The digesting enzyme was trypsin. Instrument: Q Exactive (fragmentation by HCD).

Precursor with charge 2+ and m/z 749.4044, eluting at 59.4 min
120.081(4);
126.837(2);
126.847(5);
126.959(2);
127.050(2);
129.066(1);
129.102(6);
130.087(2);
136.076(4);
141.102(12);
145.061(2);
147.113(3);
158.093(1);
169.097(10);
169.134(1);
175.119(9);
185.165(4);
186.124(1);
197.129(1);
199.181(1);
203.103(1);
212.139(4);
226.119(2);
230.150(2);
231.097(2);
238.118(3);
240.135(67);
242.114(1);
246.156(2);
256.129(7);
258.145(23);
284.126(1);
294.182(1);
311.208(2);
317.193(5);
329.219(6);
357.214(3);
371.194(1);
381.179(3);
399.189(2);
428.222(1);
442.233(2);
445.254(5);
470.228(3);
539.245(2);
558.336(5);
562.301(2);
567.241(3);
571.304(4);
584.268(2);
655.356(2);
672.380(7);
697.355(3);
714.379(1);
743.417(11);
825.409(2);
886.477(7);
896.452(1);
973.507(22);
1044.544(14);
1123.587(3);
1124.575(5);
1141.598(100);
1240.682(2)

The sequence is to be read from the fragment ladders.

Precursor record: m/z 749.4044 | charge 2+ | neutral mass 1496.794 Da.

The y series is read from the C-terminus and starts from water plus a proton (19.018):
y1 175.119: +156.101 = R
y2 246.156: +71.037 = A
y3 317.193: +71.037 = A
y4 445.254: +128.061 = Q
y5 558.336: +113.082 = L/I
y6 672.380: +114.044 = N
y7 743.417: +71.037 = A
y8 886.477: +143.060 = E(+14.02)
y9 973.507: +87.030 = S
y10 1044.544: +71.037 = A
y11 1141.598: +97.054 = P
Gap between the last y ion and the whole peptide (MH+): 356.20 = a stretch that the mass alone does not identify

Stepping through the b ions from the N-terminus, beginning from a proton (1.007):
b2 145.061: +144.054 = possibly G + S
b3 258.145: +113.084 = L/I
b4 357.214: +99.069 = V

So far the sequence reads (144.054 Da)LVPASE[Methyl]ANLQAAR, with masses in place of the unread parts. I and L are not distinguished.

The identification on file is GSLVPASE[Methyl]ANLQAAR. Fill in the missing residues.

144.054 = GS (calculated 144.053)
Its calculated mass is 1496.795 Da, and the precursor gives 1496.794.

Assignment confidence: fairly confident
Assignments:
175.119,y1
246.156,y2
317.193,y3
445.254,y4
558.336,y5
672.380,y6
743.417,y7
886.477,y8
973.507,y9
1044.544,y10
1141.598,y11
571.304,y11++
145.061,b2
258.145,b3
357.214,b4
158.093,y1-NH3
428.222,y4-NH3
655.356,y6-NH3
1123.587,y11-H2O
1124.575,y11-NH3
562.301,y11-H2O++
127.050,b2-H2O
240.135,b3-H2O
230.150,a3
329.219,a4
141.102,internal PA-CO
169.097,internal PA
169.134,internal VP-CO
197.129,internal VP
203.103,internal SE[Methyl]-CO
231.097,internal SE[Methyl]
238.118,internal PAS-H2O
256.129,internal PAS
399.189,internal PASE[Methyl]
442.233,internal E[Methyl]ANL
470.228,internal PASE[Methyl]A
584.268,internal PASE[Methyl]AN